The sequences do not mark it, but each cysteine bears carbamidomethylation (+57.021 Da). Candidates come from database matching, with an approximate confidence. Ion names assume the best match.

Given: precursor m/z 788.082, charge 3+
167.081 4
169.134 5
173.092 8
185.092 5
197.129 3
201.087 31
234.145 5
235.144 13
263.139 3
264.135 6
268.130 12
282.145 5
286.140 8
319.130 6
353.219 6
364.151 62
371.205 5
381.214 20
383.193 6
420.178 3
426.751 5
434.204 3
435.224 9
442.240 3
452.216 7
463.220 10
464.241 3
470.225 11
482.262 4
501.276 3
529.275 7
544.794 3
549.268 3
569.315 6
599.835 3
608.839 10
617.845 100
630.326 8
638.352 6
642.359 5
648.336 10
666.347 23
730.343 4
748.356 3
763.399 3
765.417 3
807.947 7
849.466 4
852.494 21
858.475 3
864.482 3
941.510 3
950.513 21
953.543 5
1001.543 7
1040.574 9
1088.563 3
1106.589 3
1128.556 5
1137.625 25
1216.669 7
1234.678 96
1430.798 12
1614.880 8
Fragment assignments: 234.145: y2+ +SK, 371.205: y3+ +H, 442.240: y4+ +A, 529.275: y5+ +S, 642.359: y6+ +L, 852.494: y8+ +PL, 426.751: y8++, 953.543: y9+ +T, 1040.574: y10+ +S, 1137.625: y11+ +P, 569.315: y11++, 1234.678: y12+ +P, 617.845: y12++, 1430.798: y14+ +PV, 1614.880: y16+ +PS, 807.947: y16++, 858.475: y17++ +T, 950.513: y19++ +PS, 201.087: b2+ +AE, 364.151: b3+ +Y, 463.220: b4+ +V, 748.356: b7+ +PST, 1128.556: b11+, 1216.669: y12-H2O+, 608.839: y12-H2O++, 849.466: y17-H2O++, 941.510: y19-H2O++, 730.343: b7-H2O+, 173.092: a2+, 435.224: a4+, 167.081: internal-PS-H2O, 169.134: internal-VP-CO, 185.092: internal-PS, 197.129: internal-VP, 235.144: internal-YV-CO, 263.139: internal-YV, 264.135: internal-PSP-H2O, 268.130: internal-PST-H2O, 282.145: internal-PSP, 286.140: internal-PST, 381.214: internal-PSPV, 383.193: internal-PSTP, 470.225: internal-PSTPS
First choice: AEYVPSTPSPVPPSTPLLSAHSK - 0.99
Monoisotopic mass: 2361.2216 Da
Intensity explained: 84%
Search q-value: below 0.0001
Species: Homo sapiens
Order taken from the database: A1-E2, P5-S6, P8-S9, P10-V11, P16-L17, S22-K23

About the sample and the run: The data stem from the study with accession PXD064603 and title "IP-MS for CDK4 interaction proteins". The biological material was derived from Homo sapiens. Sample details: strain: HEK-293T; material: cells; genotype: Flag-CDK4 overexpression; treatment: anti-Flag immunoprecipitation; time: 48 h after transfection; extract: Flag M2-agarose pull-down, SDS-PAGE. Protease used: trypsin. Note that the data were acquired on Orbitrap Fusion Lumos with HCD fragmentation.